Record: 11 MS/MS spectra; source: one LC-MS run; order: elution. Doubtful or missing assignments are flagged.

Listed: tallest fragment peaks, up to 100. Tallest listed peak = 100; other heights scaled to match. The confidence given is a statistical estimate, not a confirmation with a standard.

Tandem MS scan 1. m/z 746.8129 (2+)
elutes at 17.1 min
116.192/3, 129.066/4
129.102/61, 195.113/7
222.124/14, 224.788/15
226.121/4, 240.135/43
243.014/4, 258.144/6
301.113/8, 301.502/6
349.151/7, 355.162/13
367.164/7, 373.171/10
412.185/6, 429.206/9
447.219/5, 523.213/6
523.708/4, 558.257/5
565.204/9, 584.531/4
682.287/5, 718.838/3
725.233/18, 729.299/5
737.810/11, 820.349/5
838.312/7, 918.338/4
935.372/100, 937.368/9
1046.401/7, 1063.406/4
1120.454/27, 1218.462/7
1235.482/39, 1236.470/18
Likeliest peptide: EKN[Deamidated]GQPIC[Carbamidomethyl]RDC[Carbamidomethyl]D
Conf.: confident
Identified fragments: 226.121: internal QP; 240.135: b2-H2O; 258.144: b2; 301.113: internal N[Deamidated]GQ; 355.162: b3-H2O; 373.171: b3; 412.185: b4-H2O; 429.206: internal KN[Deamidated]GQ; 523.213: y8-H2O++; 523.708: y8-NH3++; 558.257: b5; 565.204: y4; 682.287: y11++; 725.233: y5; 737.810: p-H2O++; 838.312: y6; 918.338: y7-NH3; 935.372: y7; 1046.401: y8-NH3; 1120.454: y9; 1218.462: y10-NH3; 1235.482: y10

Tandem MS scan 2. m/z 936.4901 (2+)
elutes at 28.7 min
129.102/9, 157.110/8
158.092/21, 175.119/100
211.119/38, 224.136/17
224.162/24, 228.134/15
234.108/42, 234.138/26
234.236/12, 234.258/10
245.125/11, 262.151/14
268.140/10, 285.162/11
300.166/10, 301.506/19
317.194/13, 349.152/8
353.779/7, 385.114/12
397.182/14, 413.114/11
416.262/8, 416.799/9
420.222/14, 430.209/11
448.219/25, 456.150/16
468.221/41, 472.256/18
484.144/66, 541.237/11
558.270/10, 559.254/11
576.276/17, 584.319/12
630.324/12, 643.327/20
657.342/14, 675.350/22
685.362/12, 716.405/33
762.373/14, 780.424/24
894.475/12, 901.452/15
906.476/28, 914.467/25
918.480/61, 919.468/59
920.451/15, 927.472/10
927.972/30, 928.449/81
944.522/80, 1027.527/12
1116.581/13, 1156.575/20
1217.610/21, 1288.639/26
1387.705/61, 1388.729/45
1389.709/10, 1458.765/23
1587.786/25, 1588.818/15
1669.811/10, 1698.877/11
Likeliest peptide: [Carbamidomethyl]-AREAVATGDVEQATVAAR
Conf.: unlikely
Identified fragments: 157.110: y1-H2O; 158.092: y1-NH3; 175.119: y1; 268.140: b2-NH3; 285.162: b2; 300.166: y3-NH3; 317.194: y3; 397.182: b3-NH3; 416.262: y4; 468.221: b4-NH3; 584.319: b5; 685.362: y14-H2O++; 716.405: y7; 927.472: p-H2O++; 927.972: p-NH3++; 928.449: b9; 944.522: y9; 1027.527: b10; 1116.581: y11; 1156.575: b11; 1217.610: y12; 1288.639: y13; 1387.705: y14; 1458.765: y15; 1587.786: y16

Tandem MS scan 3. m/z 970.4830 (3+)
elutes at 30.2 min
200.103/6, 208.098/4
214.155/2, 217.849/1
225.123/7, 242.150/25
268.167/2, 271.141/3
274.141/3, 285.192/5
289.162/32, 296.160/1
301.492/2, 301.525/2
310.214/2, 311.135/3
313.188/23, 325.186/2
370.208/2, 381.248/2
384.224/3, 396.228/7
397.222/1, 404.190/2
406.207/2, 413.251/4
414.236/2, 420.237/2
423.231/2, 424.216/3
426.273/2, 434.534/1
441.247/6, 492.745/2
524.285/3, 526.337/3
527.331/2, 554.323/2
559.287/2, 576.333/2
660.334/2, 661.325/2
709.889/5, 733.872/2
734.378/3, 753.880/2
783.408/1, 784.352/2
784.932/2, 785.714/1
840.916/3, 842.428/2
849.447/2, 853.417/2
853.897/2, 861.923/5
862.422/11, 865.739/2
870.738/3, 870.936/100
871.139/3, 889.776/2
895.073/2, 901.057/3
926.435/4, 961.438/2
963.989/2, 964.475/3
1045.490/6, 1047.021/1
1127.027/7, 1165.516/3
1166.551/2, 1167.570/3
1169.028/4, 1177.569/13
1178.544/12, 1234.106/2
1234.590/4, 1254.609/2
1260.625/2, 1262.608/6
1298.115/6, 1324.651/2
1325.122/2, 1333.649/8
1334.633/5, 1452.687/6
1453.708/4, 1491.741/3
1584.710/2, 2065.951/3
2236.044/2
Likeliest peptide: IQAAGITYYADPHGKRPGEINHNDGGR as its M+2 isotope
Conf.: confident
Identified fragments: 200.103: internal QA; 214.155: a2; 225.123: b2-NH3; 242.150: b2; 271.141: internal QAA; 285.192: a3; 289.162: y3; 296.160: b3-NH3; 313.188: b3; 384.224: b4; 404.190: y4; 413.251: a5; 420.237: internal PHGK; 423.231: b5-H2O; 424.216: b5-NH3; 441.247: b5; 526.337: a6; 554.323: b6; 576.333: internal PHGKR; 661.325: y12++; 753.880: y14++; 861.923: y16-H2O++; 862.422: y16-NH3++; 870.936: y16++; 964.475: b9-NH3; 1045.490: y19++; 1127.027: y20++; 1167.570: b11; 1169.028: y21-NH3++; 1177.569: y21++; 1234.106: y22++; 1262.608: y23++; 1298.115: y24++; 1324.651: y25-H2O++; 1325.122: y25-NH3++; 1333.649: y25++; 2236.044: y20-NH3

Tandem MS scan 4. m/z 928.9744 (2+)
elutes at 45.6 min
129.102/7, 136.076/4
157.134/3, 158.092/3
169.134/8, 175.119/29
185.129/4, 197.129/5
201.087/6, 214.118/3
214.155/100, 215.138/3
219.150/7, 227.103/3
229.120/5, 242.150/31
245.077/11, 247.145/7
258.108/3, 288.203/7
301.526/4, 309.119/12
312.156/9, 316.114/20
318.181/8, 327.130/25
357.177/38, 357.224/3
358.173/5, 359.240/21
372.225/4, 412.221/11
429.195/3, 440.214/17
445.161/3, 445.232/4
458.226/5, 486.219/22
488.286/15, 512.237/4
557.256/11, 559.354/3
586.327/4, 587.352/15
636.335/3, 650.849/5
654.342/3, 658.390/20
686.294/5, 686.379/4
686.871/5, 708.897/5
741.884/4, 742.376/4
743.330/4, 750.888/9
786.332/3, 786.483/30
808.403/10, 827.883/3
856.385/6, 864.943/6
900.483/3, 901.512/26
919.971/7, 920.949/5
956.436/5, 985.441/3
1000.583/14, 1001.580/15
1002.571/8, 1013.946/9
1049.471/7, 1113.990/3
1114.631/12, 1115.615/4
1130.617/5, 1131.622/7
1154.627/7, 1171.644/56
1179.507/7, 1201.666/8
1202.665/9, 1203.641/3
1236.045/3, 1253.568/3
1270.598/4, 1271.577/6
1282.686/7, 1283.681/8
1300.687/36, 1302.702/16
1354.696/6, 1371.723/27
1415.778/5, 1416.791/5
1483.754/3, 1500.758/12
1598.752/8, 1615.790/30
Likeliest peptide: [Carbamidomethyl]-ALDEAEGNVDKAVEALR
Conf.: probable
Identified fragments: 157.134: internal AL-CO; 158.092: y1-NH3; 175.119: y1; 185.129: internal AL; 201.087: internal EA; 214.118: internal NV; 214.155: a2; 229.120: internal LD; 242.150: b2; 245.077: internal DE; 258.108: internal AEG; 288.203: y2; 316.114: internal DEA; 357.177: b3; 359.240: y3; 429.195: internal LDEA; 458.226: a4; 486.219: b4; 488.286: y4; 557.256: b5; 586.327: y11++; 587.352: y5; 650.849: y12++; 658.390: y6; 686.294: b6; 741.884: y14-H2O++; 742.376: y14-NH3++; 743.330: b7; 750.888: y14++; 786.483: y7; 808.403: y15++; 864.943: y16++; 901.512: y8; 919.971: p-H2O++; 956.436: b9; 1000.583: y9; 1001.580: y9 iso1; 1114.631: y10; 1154.627: y11-NH3; 1171.644: y11; 1253.568: b12-NH3; 1270.598: b12; 1282.686: y12-H2O; 1283.681: y12-H2O iso1; 1300.687: y12; 1354.696: y13-NH3; 1371.723: y13; 1483.754: y14-NH3; 1500.758: y14; 1598.752: y15-NH3; 1615.790: y15

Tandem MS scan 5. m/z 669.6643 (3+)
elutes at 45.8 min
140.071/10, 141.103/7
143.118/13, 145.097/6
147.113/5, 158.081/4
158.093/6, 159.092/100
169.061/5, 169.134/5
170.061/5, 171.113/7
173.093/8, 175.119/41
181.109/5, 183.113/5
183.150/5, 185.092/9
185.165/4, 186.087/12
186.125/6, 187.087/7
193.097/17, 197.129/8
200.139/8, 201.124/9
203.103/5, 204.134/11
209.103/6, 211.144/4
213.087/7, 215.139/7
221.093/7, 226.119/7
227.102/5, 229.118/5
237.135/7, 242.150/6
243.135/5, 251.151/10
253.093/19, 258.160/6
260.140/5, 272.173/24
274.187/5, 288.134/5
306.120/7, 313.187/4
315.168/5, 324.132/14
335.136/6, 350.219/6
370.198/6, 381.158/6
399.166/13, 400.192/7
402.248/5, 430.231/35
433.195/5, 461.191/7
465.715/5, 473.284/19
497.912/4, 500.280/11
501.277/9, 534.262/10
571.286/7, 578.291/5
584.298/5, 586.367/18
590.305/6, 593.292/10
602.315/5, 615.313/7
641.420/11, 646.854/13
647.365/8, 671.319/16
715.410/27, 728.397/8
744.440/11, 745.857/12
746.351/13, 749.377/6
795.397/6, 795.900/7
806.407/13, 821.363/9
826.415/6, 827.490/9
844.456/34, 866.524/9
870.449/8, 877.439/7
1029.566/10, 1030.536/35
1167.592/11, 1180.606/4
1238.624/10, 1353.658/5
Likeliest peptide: ETWVHDAHWEELAQVR as its M+1 isotope
Conf.: probable
Identified fragments: 158.093: y1-NH3; 159.092: immonium W; 175.119: y1; 203.103: a2; 213.087: b2-H2O; 274.187: y2; 313.187: internal LAQ; 324.132: internal HDA; 399.166: b3-H2O; 402.248: y3; 461.191: internal HDAH; 473.284: y4; 584.298: y9++; 586.367: y5; 715.410: y6; 745.857: y12++; 795.397: y13++; 795.900: y13++ iso1; 821.363: b7-H2O; 844.456: y7; 1030.536: y8; 1167.592: y9; 1238.624: y10; 1353.658: y11

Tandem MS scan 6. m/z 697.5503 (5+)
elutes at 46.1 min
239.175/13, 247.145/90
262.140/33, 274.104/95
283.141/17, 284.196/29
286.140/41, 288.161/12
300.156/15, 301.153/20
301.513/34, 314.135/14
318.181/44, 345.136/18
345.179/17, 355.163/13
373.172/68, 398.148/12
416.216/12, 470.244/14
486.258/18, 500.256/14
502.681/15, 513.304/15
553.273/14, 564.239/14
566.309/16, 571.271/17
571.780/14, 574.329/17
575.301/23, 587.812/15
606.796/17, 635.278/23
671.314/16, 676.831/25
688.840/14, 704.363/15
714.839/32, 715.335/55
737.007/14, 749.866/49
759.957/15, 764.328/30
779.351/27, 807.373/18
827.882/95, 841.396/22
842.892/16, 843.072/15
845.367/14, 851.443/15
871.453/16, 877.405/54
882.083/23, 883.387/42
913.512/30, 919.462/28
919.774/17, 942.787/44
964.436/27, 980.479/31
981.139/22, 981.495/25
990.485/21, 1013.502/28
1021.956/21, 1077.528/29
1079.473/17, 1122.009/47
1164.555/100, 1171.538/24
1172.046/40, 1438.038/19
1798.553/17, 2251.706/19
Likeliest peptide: VASGEVLALDGKVSLDENADFRQPEHEALEDK as its M+2 isotope
Conf.: possible
Close rivals: VASGEVIALDGKVSLDENADFRQPEHEALEDK as its M+2 isotope (possible)
Mass alone cannot separate the I and L versions.
Identified fragments, assuming the first: 262.140: y2; 274.104: internal SGE; 284.196: internal VLA; 286.140: internal GEV; 288.161: y5++; 300.156: internal ALD; 345.136: internal ASGE; 373.172: y3-H2O; 486.258: y4-H2O; 500.256: y12+++; 564.239: internal PEHEA; 575.301: y5; 749.866: y12++; 807.373: y13++; 841.396: y7; 842.892: y14++; 843.072: y22+++; 942.787: y25+++; 964.436: y16++; 980.479: y26+++; 1013.502: y27+++; 1021.956: y17++; 1122.009: y19++; 1171.538: y20++; 1172.046: y20++ iso1

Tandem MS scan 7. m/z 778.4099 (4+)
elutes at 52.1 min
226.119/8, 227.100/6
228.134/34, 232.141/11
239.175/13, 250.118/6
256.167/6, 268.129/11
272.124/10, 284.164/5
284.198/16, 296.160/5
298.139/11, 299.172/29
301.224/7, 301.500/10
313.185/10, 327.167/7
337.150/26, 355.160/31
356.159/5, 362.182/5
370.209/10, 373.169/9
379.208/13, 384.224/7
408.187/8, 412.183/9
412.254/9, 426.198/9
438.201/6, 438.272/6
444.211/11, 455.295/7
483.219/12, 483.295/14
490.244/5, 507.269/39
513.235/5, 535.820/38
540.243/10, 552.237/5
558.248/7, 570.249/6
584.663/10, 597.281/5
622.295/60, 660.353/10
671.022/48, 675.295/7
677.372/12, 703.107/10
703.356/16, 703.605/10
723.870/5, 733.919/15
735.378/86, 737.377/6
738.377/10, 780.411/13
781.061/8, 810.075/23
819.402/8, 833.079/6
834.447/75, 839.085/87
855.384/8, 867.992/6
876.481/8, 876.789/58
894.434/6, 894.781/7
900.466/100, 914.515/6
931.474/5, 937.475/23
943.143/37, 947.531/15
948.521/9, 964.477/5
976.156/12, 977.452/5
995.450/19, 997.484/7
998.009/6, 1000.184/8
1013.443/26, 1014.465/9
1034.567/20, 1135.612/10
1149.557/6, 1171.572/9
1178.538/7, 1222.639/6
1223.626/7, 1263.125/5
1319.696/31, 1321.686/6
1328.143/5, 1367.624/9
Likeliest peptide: LAVQALSSQSN[Deamidated]GSDREIPADRLEVAVLDR
Conf.: likely
Identified fragments: 284.198: b3; 299.172: internal AVQ; 313.185: internal QAL; 370.209: internal AVQA; 412.254: b4; 455.295: a5; 483.295: b5; 535.820: y9++; 584.663: y15+++; 671.022: y18+++; 677.372: y12++; 733.919: y13++; 738.377: y20+++; 781.061: y21+++; 810.075: y22+++; 839.085: y23+++; 867.992: y15-NH3++; 876.481: y15++; 876.789: y24+++; 900.466: y25+++; 914.515: y8; 943.143: y26+++; 976.156: y27+++

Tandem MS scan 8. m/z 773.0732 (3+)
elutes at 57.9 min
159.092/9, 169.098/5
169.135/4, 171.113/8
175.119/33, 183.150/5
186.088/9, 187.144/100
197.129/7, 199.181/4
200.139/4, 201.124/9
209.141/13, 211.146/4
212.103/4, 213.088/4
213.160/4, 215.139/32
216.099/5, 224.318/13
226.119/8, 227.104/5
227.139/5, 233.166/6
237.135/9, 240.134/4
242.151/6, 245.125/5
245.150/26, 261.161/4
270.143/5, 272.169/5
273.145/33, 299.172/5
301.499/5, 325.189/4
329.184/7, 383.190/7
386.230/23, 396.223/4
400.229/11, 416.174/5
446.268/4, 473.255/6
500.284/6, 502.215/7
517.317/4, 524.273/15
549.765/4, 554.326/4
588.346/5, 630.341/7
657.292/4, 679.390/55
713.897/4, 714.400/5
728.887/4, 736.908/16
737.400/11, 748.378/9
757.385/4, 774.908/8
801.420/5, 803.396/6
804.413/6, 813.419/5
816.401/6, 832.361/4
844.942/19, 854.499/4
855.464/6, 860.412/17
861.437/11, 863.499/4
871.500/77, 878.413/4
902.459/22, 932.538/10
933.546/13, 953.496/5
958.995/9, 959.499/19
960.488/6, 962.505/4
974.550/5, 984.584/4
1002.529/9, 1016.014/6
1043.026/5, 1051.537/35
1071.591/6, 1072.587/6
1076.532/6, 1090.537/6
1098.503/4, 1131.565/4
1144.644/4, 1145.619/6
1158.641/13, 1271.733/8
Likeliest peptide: TIADLDSEN[Deamidated]GRGLLLC[Carbamidomethyl]AALASR
Conf.: probable
Identified fragments: 175.119: y1; 187.144: a2; 197.129: b2-H2O; 215.139: b2; 245.125: y2-NH3; 383.190: b4-H2O; 446.268: y4; 500.284: y5-NH3; 517.317: y5; 588.346: y6; 679.390: y13++; 736.908: y14++; 748.378: y7; 801.420: y15++; 844.942: y16++; 902.459: y17++; 958.995: y18++; 959.499: y18++ iso1; 974.550: y9; 1043.026: y20-H2O++; 1144.644: y11

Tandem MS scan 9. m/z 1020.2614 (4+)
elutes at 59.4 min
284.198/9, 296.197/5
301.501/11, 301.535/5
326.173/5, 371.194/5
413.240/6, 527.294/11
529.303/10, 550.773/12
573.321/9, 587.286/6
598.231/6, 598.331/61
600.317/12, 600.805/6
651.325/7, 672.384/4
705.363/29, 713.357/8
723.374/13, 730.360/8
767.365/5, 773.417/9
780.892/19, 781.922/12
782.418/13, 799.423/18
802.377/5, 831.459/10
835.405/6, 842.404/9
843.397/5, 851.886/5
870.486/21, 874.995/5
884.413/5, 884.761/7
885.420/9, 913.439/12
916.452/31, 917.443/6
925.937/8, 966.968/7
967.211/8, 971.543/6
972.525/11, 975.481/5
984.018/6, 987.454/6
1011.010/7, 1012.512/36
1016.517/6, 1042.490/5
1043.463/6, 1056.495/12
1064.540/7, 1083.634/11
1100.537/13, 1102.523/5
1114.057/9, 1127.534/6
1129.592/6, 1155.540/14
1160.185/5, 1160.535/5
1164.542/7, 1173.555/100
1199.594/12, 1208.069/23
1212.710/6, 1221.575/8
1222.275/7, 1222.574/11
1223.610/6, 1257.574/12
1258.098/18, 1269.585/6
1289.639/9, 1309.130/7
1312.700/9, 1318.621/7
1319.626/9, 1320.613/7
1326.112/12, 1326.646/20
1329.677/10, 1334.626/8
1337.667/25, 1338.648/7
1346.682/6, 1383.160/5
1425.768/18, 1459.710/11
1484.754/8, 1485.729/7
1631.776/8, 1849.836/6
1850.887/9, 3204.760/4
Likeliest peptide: VLAEAC[Carbamidomethyl]KEAGAVLLHVSTDYVFAGDGTKPYAEDAPTGPR as its M+2 isotope
Conf.: confident
Identified fragments: 284.198: b3; 413.240: b4; 527.294: y5; 550.773: b11++; 587.286: y11++; 598.331: y6; 600.317: b12++; 651.325: y12++; 713.357: y7; 730.360: y14++; 773.417: b15-NH3++; 781.922: b15++; 782.418: b15++ iso1; 831.459: b16++; 842.404: y8; 843.397: y17-NH3++; 884.413: y25+++; 913.439: y9; 916.452: y18-H2O++; 1016.517: y29+++; 1056.495: y20++; 1064.540: b20++; 1100.537: b11; 1114.057: b21++; 1155.540: y11-H2O; 1164.542: y22++; 1173.555: y11; 1199.594: b12; 1208.069: y23++; 1257.574: y24++; 1309.130: b25++; 1312.700: b13; 1326.112: y25++; 1337.667: b26++; 1425.768: b14; 1459.710: y14; 1631.776: y16; 1849.836: y18

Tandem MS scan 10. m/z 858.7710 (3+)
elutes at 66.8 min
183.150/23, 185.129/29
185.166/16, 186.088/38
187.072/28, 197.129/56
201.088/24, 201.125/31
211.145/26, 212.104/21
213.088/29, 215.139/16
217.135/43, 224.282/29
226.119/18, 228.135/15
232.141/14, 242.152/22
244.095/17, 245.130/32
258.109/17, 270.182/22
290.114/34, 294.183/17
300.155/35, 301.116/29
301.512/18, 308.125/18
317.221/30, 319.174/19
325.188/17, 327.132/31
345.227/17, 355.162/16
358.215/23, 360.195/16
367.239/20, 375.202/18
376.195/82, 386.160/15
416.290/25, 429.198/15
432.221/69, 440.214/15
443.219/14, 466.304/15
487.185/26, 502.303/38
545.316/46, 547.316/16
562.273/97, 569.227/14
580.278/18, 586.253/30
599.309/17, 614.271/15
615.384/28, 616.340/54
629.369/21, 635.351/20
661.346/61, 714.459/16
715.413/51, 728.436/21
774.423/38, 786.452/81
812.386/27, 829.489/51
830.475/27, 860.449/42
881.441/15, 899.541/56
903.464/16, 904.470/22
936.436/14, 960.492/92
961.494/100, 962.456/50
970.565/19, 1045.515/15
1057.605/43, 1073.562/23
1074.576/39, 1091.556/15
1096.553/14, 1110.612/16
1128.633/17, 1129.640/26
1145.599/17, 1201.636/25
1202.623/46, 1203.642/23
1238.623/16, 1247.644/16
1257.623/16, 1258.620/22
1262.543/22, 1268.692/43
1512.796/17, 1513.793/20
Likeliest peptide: [Carbamidomethyl]-GADGEVYNVNADLAASALAVALGAER
Conf.: likely
Identified fragments: 186.088: b2; 242.152: internal AVA; 244.095: internal ADG; 258.109: internal GAE; 300.155: y6-NH3++; 301.116: b3; 358.215: y7++; 375.202: y3; 432.221: y4; 487.185: b5; 545.316: y5; 586.253: b6; 599.309: y6-NH3; 616.340: y6; 715.413: y7; 786.452: y8; 899.541: y9; 904.470: y19-H2O++; 970.565: y10; 1057.605: y11; 1110.612: y12-H2O; 1128.633: y12; 1262.543: b12

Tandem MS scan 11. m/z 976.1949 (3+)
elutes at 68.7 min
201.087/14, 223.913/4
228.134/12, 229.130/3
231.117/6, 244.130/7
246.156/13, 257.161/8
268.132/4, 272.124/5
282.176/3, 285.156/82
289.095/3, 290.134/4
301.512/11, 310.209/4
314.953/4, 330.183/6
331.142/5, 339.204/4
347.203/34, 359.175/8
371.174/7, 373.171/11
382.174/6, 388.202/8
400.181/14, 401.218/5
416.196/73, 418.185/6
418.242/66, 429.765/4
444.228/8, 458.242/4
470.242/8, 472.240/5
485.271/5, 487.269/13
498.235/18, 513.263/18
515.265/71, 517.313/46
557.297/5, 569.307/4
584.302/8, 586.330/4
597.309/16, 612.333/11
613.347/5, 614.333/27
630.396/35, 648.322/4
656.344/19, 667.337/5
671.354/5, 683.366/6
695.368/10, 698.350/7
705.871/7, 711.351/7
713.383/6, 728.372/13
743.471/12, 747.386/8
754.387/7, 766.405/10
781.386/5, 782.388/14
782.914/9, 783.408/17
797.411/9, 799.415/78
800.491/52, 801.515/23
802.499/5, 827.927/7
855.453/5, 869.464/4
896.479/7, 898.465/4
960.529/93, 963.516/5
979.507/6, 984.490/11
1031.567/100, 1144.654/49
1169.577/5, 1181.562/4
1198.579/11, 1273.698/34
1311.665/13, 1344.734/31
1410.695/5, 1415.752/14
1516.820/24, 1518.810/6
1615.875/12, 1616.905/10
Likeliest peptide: [Carbamidomethyl]-AGVMVVNAPTSNIVTAAELAC[Carbamidomethyl]GLLVATAR
Conf.: possible
Close rivals: AGVM[Carbamidomethyl]VVNAPTSNIVTAAELAC[Carbamidomethyl]GLLVATAR (unlikely)
The doubt is over which residue is modified.
Identified fragments, assuming the first: 201.087: internal AE; 228.134: internal NI; 229.130: y2-NH3; 231.117: internal VM; 244.130: internal TAA; 246.156: y2; 257.161: a3; 272.124: internal AAE; 285.156: b3; 289.095: internal AC[Carbamidomethyl]G; 330.183: y3-NH3; 331.142: internal C[Carbamidomethyl]GL; 347.203: y3; 373.171: internal TAAE; 388.202: a4; 400.181: internal PTSN; 401.218: y4-NH3; 416.196: b4; 418.242: y4; 444.228: internal MVVN; 487.269: a5; 513.263: internal PTSNI; 515.265: b5; 517.313: y5; 612.333: internal PTSNIV; 614.333: b6; 630.396: y6; 711.351: b7-NH3; 728.372: b7; 743.471: y7; 782.388: b8-NH3; 799.415: b8; 800.491: y8; 896.479: b9; 960.529: y9; 979.507: b10-H2O; 1031.567: y10; 1144.654: y11; 1181.562: b12-NH3; 1198.579: b12; 1273.698: y12; 1311.665: b13; 1344.734: y13; 1415.752: y14; 1516.820: y15; 1615.875: y16

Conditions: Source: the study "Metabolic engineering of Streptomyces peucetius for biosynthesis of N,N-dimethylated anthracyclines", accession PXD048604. Organism(s): Streptomyces peucetius subsp. caesius. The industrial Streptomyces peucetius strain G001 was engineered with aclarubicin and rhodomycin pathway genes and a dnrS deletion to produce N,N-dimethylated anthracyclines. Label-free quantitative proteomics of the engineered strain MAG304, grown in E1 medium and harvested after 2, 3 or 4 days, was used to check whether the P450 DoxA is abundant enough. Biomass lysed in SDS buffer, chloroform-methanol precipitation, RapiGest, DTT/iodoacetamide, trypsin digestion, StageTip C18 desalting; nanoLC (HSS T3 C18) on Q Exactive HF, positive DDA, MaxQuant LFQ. Proteolysis: trypsin. The peptide ions were fragmented by HCD; the mass spectrometer was Q Exactive HF.